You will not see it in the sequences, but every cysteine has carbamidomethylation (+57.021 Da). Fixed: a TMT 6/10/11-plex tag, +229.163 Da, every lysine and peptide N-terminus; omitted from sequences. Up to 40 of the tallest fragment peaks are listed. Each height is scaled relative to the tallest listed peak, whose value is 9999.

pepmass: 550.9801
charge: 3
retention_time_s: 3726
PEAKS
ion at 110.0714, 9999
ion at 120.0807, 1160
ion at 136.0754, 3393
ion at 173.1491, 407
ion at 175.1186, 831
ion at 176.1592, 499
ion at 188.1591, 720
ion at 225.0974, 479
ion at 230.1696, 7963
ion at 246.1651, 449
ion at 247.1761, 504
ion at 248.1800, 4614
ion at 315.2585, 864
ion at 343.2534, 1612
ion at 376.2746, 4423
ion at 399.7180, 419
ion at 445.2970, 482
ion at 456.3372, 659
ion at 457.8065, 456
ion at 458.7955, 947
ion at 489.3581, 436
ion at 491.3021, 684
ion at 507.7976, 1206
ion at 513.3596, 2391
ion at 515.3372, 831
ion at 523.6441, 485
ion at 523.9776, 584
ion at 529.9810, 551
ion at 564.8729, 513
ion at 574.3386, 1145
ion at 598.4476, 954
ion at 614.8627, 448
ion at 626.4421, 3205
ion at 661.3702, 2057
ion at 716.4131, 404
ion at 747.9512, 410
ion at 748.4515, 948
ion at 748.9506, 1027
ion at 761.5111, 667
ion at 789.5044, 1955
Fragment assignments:
376.2746	y1
491.3021	y2
343.2534	b1
456.3372	b2
513.3596	b3
626.4421	b4
789.5044	b5
574.3386	y3-CH4SO
661.3702	y4-CH4SO
315.2585	a1
598.4476	a4
761.5111	a5
225.0974	internal HS
110.0714	imm H
136.0754	imm Y
230.1696	tag ion
What it could be: {"LLGLYHSM(+15.99)DK": "99%"}
Chemical formula: C69[13C]8H125N15[15N]2O20S
Precursor mass error: -1.9 ppm
Matched intensity: 69%
Cleavages seen: 7 of 9
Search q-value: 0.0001
Order not shown by the fragments: H6-M8

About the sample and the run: Source organism: Mus musculus. Recorded for this sample: material: CD4+ T cell blasts; extract: streptavidin affinity purification; mixed: p110δ-AviTag vs control pull-down, unstimulated vs TCR-stimulated. Protein digestion was performed with trypsin. How were the spectra acquired? On Q Exactive Plus, using HCD.